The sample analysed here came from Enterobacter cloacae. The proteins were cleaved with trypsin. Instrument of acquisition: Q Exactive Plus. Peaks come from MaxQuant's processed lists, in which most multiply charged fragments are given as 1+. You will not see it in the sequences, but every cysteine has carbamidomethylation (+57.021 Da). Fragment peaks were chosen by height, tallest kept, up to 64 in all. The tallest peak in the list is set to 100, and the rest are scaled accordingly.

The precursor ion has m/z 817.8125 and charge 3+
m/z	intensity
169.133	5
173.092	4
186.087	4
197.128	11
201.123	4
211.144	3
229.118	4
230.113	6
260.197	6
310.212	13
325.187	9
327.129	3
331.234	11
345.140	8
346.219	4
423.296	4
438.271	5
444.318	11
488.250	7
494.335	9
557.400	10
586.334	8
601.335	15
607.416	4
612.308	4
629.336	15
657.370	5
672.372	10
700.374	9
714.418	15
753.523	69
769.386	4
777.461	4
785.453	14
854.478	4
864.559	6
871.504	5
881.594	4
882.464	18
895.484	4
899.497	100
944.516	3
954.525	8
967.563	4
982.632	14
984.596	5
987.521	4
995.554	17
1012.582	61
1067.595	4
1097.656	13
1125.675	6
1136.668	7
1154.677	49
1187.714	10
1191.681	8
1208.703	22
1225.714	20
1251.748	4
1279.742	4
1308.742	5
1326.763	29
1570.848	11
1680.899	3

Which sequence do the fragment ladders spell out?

The precursor sits at m/z 817.8125 with charge 3+, so the neutral mass is 2450.416 Da.

Here is the y series, read from the C-terminus and starting from water plus a proton (19.018):
y2 260.197: +241.179 = possibly K + L/I
y3 331.234: +71.037 = A
y4 444.318: +113.084 = L/I
y5 557.400: +113.082 = L/I
y7 753.523: +196.123 = possibly P + V
y9 982.632: +229.109 = possibly Q + T
y10 1097.656: +115.024 = D
y11 1154.677: +57.021 = G
y12 1225.714: +71.037 = A
y13 1326.763: +101.049 = T
From the final y ion to the full peptide (MH+): 1124.66 = a gap (residues unknown)

b series from the N-terminal end, starting value H+ (1.007):
b2 211.144: +210.137 = possibly L/I + P
b3 310.212: +99.068 = V
b4 438.271: +128.059 = Q
b5 601.335: +163.064 = Y
b6 714.418: +113.083 = L/I
b7 785.453: +71.035 = A
b8 899.497: +114.044 = N
b9 1012.582: +113.085 = L/I
b10 1125.675: +113.093 = L/I
b(n) 1570.848: +445.173 = a gap (residues unknown)

From b 1570.848, y 982.632 and the neutral mass: 101.05 = T
From b 1570.848, y 753.523 and the neutral mass: 128.06 = Q

So far the sequence reads (210.137 Da)VQYLANLLTAGDTQ(196.123 Da)LLA(241.179 Da), with masses in place of the unread parts. Read L as L or I.

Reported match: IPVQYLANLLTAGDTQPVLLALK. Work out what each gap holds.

The gap of 210.137 is IP, calculated 210.137.
The gap of 196.123 is PV, calculated 196.121.
The gap of 241.179 is LK, calculated 241.179.
The whole peptide comes to 2450.415 Da, against 2450.416 measured.

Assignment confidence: high, 99%
Marked peaks:
169.13,internal PV-CO
173.09,internal TA
186.09,internal AN
197.13,internal PV
211.14,b(2)
230.11,internal TQ
260.20,y(2)
310.21,b(3)
325.19,internal PVQ
327.13,internal DTQ-H2O
331.23,y(3)
345.14,internal DTQ
423.30,internal PVLL
438.27,b(4)
444.32,y(4)
488.25,internal PVQY
494.34,internal PVLLA
557.40,y(5)
601.34,b(5)
607.42,internal PVLLAL
672.37,internal PVQYLA
714.42,b(6)
753.52,y(7)
785.45,b(7)
864.56,y(8)-NH3
871.50,a(8)
882.46,b(8)-NH3
899.50,b(8)
982.63,y(9)
995.55,b(9)-NH3
1012.58,b(9)
1097.66,y(10)
1125.68,b(10)
1136.67,y(11)-H2O
1154.68,y(11)
1208.70,b(11)-H2O
1225.71,y(12)
1279.74,b(12)-H2O
1308.74,y(13)-H2O
1326.76,y(13)
1570.85,b(15)
1680.90,b(16)-H2O